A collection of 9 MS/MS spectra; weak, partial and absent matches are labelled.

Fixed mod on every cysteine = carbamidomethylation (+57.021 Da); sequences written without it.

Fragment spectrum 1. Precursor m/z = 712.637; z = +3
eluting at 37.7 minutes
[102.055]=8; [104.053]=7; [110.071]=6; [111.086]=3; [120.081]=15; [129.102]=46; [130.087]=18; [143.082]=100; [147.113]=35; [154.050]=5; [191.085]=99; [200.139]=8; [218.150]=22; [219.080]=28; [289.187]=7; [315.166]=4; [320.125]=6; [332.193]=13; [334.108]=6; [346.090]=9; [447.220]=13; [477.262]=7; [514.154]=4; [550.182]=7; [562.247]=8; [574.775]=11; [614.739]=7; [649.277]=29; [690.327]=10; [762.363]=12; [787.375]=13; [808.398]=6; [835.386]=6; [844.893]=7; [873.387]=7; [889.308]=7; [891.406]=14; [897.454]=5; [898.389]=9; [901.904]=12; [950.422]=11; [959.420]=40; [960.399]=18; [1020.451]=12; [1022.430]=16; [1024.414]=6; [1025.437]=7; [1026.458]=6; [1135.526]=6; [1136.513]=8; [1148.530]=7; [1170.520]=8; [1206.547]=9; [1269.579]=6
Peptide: SMDDDFGVVKEEISDDNAK plus a sodium ion in place of a proton (+21.982 Da), site not determined, 0.90
Precursor neutral mass: 2134.889 Da
Fragment annotation: imm(E) 102.055 | imm(M) 104.053 | imm(F) 120.081 | y1-H2O+ 129.102 | y1-NH3+ 130.087 | y1+ 147.113 | a2+ 191.085 | y2-H2O+ 200.139 | y2+ 218.150 | b2+ 219.080 | y3-NH3+ 315.166 | internal DFG 320.125 | y3+ 332.193 | b3+ 334.108 | y4+ 447.220 | y5+ 562.247 | y10++ 574.775 | b11-NH3++ 614.739 | y6+ 649.277 | y7+ 762.363 | y8-H2O+ 873.387 | b8+ 889.308 | y8+ 891.406 | y16++ 901.904 | y17-H2O++ 950.422 | y17++ 959.420 | y9+ 1020.451

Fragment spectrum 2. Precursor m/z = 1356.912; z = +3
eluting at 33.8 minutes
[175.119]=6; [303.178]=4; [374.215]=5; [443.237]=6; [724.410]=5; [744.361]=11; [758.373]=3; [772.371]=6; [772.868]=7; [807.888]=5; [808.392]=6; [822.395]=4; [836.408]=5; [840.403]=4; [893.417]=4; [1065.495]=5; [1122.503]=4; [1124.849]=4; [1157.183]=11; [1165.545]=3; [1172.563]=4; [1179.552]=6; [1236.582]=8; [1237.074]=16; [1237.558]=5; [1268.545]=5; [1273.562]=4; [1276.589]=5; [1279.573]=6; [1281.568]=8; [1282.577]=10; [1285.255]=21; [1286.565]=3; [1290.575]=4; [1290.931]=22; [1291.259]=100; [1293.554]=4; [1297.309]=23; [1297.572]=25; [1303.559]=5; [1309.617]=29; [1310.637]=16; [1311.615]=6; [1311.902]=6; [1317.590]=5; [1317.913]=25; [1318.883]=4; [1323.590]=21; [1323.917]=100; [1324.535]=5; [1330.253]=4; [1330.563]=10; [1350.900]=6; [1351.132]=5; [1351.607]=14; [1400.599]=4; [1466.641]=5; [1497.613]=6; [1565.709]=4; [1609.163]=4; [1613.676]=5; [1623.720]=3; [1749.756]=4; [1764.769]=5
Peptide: TGGIGDSRPPSFHPHAGGGSQENLDNDTETDS(+79.97)LVS(+79.97)AQR picked at isotope +2, 0.35 / TGGIGDSRPPSFHPHAGGGSQENLDNDTET(+79.97)DSLVS(+79.97)AQR picked at isotope +2, 0.25 / TGGIGDSRPPSFHPHAGGGSQENLDNDT(+79.97)ETDSLVS(+79.97)AQR picked at isotope +2, 0.20
Precursor neutral mass: 4067.714 Da (M+2 peak)
Fragment annotation (top candidate): y1+ 175.119 | y2+ 303.178 | y3+ 374.215 | y4-H3PO4+ 443.237 | b8+ 744.361 | b15++ 772.371 | b15++ M+1 772.868 | b16++ 807.888 | b16++ M+1 808.392 | y7-H3PO4+ 822.395 | b17++ 836.408 | b19++ 893.417 | b22++ 1065.495 | b23++ 1122.503 | b12+ 1172.563 | b25++ 1236.582 | b25++ M+1 1237.074 | y11-H3PO4+ 1268.545 | y36+++ 1303.559 | b13+ 1309.617 | p-H3PO4+++ 1323.590 | p-H3PO4+++ M+1 1323.917 | y25-H3PO4++ 1330.563 | y13-H3PO4+ 1497.613 | y29++ 1613.676

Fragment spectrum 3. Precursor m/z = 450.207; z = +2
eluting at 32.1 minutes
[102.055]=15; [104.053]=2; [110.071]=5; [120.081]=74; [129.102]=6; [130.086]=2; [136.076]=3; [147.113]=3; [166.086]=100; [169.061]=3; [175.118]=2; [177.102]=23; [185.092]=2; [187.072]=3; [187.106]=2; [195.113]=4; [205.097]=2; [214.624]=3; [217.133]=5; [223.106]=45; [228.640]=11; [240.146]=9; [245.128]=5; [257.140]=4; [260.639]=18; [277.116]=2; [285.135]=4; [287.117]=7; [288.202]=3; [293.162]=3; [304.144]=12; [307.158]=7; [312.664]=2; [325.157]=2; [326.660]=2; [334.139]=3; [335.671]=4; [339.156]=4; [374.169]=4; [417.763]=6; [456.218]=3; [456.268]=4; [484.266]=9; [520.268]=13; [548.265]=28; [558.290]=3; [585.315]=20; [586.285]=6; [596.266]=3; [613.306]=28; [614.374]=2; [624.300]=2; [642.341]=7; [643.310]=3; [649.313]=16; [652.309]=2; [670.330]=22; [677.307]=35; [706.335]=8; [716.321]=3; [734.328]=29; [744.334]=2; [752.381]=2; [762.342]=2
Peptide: M(+15.99)RPFEGF, 0.98
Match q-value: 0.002 | Precursor neutral mass: 898.399 Da
Fragment annotation: imm(E) 102.055 | imm(M) 104.053 | imm(F) 120.081 | y1+ 166.086 | internal EG-H2O 169.061 | internal EG 187.072 | y2-H2O+ 205.097 | internal PF-CO 217.133 | y2+ 223.106 | b2-CH4SO+ 240.146 | internal PF 245.128 | internal FE 277.116 | b2-NH3+ 287.117 | b2+ 304.144 | y3-H2O+ 334.139 | b5++ 339.156 | internal PFE 374.169 | b4-CH4SO+ 484.266 | a4+ 520.268 | b4+ 548.265 | y5+ 596.266 | b5-CH4SO+ 613.306 | a5+ 649.313 | b6-CH4SO+ 670.330 | b5+ 677.307 | a6+ 706.335 | b6-H2O+ 716.321 | b6+ 734.328

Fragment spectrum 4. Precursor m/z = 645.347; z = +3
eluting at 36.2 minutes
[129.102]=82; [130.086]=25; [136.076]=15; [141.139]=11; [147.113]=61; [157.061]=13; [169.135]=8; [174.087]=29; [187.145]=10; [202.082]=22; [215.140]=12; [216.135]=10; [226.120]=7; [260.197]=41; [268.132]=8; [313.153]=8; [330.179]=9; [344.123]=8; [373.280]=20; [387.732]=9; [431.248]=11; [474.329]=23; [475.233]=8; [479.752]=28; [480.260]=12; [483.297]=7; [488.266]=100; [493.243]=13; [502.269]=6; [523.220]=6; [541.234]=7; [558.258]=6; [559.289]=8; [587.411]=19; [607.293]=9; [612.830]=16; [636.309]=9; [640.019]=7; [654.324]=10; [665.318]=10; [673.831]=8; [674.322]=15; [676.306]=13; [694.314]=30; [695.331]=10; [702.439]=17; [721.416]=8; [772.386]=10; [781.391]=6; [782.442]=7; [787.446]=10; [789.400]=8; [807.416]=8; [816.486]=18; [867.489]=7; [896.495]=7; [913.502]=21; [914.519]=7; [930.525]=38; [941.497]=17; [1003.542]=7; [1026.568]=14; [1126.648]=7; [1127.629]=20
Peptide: NSKYNSLTIN(-17.03)NDITLLK, 0.40
Precursor neutral mass: 1933.019 Da
Fragment annotation: y1-H2O+ 129.102 | y1-NH3+ 130.086 | imm(Y) 136.076 | y1+ 147.113 | a2+ 174.087 | y3++ 187.145 | b2+ 202.082 | internal LT 215.140 | internal SK 216.135 | y2+ 260.197 | b3-NH3+ 313.153 | b3+ 330.179 | y3+ 373.280 | y4+ 474.329 | b4-H2O+ 475.233 | b4+ 493.243 | b9-H2O++ 502.269 | y5+ 587.411 | b5+ 607.293 | b12-H2O++ 665.318 | b12++ 674.322 | b6-H2O+ 676.306 | b6+ 694.314 | y6+ 702.439 | b14-H2O++ 772.386 | b14++ 781.391 | b7-H2O+ 789.400 | y7+ 816.486 | y8+ 913.502 | y9+ 1026.568 | y10+ 1127.629

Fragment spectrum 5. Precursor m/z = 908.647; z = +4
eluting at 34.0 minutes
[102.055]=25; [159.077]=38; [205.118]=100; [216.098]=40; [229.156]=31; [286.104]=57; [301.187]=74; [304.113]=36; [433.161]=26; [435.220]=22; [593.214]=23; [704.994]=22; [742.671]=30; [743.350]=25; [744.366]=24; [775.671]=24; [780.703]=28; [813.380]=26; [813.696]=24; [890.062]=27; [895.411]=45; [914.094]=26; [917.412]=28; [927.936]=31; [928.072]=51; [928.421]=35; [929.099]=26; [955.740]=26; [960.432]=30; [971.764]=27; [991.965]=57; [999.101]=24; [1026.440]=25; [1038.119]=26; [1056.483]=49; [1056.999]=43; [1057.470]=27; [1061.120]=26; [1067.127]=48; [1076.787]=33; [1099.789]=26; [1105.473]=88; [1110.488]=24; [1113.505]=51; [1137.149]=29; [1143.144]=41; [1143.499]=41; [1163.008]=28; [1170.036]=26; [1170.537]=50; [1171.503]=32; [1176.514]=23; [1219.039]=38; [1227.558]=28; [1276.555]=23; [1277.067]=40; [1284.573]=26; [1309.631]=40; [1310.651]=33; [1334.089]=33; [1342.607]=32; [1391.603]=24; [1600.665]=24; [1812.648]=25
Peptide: TGGIGDSRPPSFHPHAGGGS(+79.97)QENLDNDTETDSLVS, 0.90
Precursor neutral mass: 3630.559 Da
Fragment annotation: imm(E) 102.055 | b2+ 159.077 | y2+ 205.118 | b3+ 216.098 | internal TDS-H2O 286.104 | internal TDS 304.113 | internal ETDS 433.161 | b8+ 744.366 | b20-H3PO4++ 927.936 | b21-H3PO4++ 991.965 | b22-H3PO4++ 1056.483 | b22++ 1105.473 | b23-H3PO4++ 1113.505 | b33+++ 1143.144 | b24++ 1219.039 | b25-H3PO4++ 1227.558 | b25++ 1276.555 | b25++ M+1 1277.067 | b13+ 1309.631

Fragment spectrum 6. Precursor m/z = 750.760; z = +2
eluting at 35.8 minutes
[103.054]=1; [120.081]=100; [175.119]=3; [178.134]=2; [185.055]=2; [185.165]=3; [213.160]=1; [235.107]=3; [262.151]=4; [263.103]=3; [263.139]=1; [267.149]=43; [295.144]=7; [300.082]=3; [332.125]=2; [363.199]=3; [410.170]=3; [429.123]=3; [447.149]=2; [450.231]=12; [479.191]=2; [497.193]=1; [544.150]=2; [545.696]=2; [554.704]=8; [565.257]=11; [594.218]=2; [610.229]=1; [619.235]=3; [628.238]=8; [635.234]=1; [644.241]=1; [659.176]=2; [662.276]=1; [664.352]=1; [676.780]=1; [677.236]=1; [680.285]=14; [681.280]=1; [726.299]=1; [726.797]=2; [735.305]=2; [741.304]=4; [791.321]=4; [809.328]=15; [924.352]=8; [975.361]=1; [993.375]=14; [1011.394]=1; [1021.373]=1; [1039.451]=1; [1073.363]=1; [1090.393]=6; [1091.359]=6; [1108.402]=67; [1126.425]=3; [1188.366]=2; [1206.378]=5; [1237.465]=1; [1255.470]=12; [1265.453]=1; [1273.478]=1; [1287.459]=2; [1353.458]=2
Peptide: FFDS(+79.97)DEDDSTSR, 0.99
Precursor neutral mass: 1499.505 Da
Fragment annotation: imm(F) 120.081 | y1+ 175.119 | internal FD-CO 235.107 | y2+ 262.151 | internal FD 263.103 | a2+ 267.149 | b2+ 295.144 | y3+ 363.199 | b3+ 410.170 | y4+ 450.231 | b4-H3PO4+ 479.191 | y9-H3PO4++ 497.193 | y10-H3PO4++ 554.704 | y5+ 565.257 | b5-H3PO4+ 594.218 | y11-H3PO4++ 628.238 | y6-H2O+ 662.276 | y6+ 680.285 | y7-H2O+ 791.321 | y7+ 809.328 | y8+ 924.352 | y9-H3PO4+ 993.375 | y9+ 1091.359 | y10-H3PO4+ 1108.402 | y10-H2O+ 1188.366 | y10+ 1206.378 | y11-H3PO4+ 1255.470 | y11+ 1353.458

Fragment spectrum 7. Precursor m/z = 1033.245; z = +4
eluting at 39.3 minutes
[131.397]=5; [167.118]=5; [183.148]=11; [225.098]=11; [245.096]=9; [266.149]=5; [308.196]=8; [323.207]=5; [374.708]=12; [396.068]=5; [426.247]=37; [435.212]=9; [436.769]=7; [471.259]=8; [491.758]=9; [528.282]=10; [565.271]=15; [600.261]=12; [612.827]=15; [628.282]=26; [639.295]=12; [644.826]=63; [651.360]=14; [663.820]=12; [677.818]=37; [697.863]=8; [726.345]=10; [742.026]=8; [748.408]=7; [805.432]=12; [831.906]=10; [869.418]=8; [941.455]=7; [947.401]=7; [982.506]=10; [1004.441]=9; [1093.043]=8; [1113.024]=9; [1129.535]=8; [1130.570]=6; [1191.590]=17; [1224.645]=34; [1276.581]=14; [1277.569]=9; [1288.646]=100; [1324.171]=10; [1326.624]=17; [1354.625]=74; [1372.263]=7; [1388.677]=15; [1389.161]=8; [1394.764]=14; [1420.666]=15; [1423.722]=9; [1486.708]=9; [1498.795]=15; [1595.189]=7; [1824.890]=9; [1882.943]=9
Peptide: SHHTHPSYGPPGVPPLY(+79.97)GPPMLMMPPPPAAMGPPGAPPGR picked at isotope +2, 0.90
Precursor neutral mass: 4128.951 Da (M+2 peak)
Fragment annotation: b2+ 225.098 | internal PPA 266.149 | internal PPL 308.196 | y8++ 374.708 | y4+ 426.247 | b5+ 600.261 | b12++ 628.282 | y7+ 651.360 | b13++ 677.818 | b14++ 726.345 | y8+ 748.408 | y9+ 805.432 | b8+ 947.401 | b9+ 1004.441 | b13+ 1354.625 | y19-NH3+ 1824.890

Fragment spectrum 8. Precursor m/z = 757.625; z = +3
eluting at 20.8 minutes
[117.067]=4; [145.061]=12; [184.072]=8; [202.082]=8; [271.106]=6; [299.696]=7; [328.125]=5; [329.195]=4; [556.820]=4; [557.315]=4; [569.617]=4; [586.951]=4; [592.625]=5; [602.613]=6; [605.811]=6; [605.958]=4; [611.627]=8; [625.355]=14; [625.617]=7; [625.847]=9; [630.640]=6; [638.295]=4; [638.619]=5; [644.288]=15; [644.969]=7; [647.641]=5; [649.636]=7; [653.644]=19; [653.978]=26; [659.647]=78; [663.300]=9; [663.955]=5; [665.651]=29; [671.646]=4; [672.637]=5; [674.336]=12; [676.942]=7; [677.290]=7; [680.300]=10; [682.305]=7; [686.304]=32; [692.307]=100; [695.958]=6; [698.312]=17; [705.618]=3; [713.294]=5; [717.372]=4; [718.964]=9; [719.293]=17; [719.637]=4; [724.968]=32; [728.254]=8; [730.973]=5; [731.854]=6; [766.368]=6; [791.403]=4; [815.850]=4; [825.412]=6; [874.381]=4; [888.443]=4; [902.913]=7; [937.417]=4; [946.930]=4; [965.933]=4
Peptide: SGGS(+79.97)GSES(+79.97)DHTTRSS(+79.97)LRGPR, 0.25 / SGGS(+79.97)GSES(+79.97)DHTTRS(+79.97)SLRGPR, 0.15 / SGGS(+79.97)GSES(+79.97)DHT(+79.97)TRSSLRGPR, 0.15 / SGGS(+79.97)GSES(+79.97)DHTT(+79.97)RSSLRGPR, 0.10
Precursor neutral mass: 2269.853 Da
Fragment annotation (top candidate): a2+ 117.067 | b2+ 145.061 | b3-H2O+ 184.072 | b3+ 202.082 | b4-H3PO4+ 271.106 | y5++ 299.696 | b5-H3PO4+ 328.125 | y3+ 329.195 | y10-H3PO4++ 556.820 | y10++ 605.811 | y11-H3PO4++ 625.355 | y11++ 674.336 | p-H3PO4+++ 724.968 | y12++ 731.854 | y13-H3PO4++ 766.368 | y16-H3PO4++ 902.913

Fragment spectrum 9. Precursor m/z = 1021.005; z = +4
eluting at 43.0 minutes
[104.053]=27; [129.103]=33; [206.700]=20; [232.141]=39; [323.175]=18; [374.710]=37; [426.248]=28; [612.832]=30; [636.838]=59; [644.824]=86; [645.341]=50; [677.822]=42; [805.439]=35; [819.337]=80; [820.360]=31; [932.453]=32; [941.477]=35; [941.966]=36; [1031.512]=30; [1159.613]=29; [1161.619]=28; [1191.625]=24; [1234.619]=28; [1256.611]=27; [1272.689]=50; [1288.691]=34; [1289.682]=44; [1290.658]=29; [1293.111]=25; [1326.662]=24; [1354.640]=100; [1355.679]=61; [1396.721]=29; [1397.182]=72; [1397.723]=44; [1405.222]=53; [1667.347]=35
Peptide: no reliable match
Precursor neutral mass: 4079.991 Da

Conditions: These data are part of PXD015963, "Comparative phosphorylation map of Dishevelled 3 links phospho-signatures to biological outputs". Organism of origin: Homo sapiens. Proteins were cut into peptides with trypsin. Spectra were recorded on LTQ Orbitrap Elite using HCD fragmentation.